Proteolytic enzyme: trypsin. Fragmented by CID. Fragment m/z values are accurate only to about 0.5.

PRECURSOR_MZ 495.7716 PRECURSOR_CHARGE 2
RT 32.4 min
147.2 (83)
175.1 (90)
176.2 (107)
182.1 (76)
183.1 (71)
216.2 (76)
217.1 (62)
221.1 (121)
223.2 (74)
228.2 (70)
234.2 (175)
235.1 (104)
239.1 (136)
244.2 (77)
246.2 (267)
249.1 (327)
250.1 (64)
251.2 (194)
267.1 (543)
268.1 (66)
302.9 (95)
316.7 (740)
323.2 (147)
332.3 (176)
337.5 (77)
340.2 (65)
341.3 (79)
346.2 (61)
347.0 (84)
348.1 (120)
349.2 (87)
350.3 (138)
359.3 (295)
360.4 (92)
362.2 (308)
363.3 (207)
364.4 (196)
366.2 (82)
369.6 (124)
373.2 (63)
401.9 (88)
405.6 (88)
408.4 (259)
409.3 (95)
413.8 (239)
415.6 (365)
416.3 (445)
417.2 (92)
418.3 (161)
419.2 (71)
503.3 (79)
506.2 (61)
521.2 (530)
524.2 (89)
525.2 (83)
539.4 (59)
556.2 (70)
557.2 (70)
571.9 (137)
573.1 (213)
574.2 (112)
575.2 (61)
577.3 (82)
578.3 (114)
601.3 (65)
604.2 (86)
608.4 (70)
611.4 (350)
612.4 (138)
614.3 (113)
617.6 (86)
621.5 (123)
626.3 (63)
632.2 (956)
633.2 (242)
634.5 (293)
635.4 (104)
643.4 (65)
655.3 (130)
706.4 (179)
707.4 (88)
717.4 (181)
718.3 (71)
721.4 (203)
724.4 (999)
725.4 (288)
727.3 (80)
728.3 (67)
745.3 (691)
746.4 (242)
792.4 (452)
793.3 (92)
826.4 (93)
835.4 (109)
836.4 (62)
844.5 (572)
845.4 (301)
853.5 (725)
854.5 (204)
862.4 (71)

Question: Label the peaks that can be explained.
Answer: 147.2 [y1], 246.2 [y2], 359.3 [y3], 611.4 [y5], 724.4 [y6], 853.5 [y7], 267.1 [b2], 632.2 [b5], 316.7 [b5^2+], 745.3 [b6], 844.5 [b7], 228.2 [y2-18], 341.3 [y3-18], 706.4 [y6-18], 835.4 [y7-18], 249.1 [b2-18], 362.2 [b3-18], 614.3 [b5-18], 727.3 [b6-18], 826.4 [b7-18], 239.1 [a2], 360.4 [y3 iso1], 612.4 [y5 iso1], 633.2 [b5 iso1], 707.4 [y6-18 iso1], 725.4 [y6 iso1], 746.4 [b6 iso1], 845.4 [b7 iso1], 854.5 [y7 iso1]

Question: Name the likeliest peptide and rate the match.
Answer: HEIDHIVK
Confidence: 99%

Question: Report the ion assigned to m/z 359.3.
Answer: The ion y3 gives the peak at m/z 359.3; it corresponds to the last 3 residues (IVK), charge 1+.